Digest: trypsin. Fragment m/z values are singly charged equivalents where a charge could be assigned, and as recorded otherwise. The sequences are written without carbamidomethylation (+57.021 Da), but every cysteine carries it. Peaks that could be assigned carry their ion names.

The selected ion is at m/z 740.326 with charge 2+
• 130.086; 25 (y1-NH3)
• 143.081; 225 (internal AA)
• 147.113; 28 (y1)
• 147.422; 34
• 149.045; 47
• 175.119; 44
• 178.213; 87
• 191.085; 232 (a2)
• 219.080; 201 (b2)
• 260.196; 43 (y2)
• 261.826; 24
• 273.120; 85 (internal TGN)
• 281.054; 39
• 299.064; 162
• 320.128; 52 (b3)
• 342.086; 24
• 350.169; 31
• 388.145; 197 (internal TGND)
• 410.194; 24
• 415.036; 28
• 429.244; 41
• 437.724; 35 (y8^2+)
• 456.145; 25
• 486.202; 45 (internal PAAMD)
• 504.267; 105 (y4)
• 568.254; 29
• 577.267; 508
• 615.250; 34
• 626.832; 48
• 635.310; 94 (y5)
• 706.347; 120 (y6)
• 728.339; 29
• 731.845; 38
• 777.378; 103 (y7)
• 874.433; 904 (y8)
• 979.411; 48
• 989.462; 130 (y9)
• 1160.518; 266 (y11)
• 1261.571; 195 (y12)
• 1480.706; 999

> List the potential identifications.
- SMTGNDPAAMDELK (prob. 0.99)

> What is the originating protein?
Protein KIAA0100 isoform X1 (LOC118281687, A0A9R0F338, Spodoptera frugiperda), residues 1830 to 1843; the same sequence is also encoded elsewhere (other genes: 2).

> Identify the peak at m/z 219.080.
The signal at m/z 219.080 corresponds to b2, namely the first 2 residues (SM), charge 1+.

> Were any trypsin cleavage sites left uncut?
None.

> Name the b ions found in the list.
b2 and b3.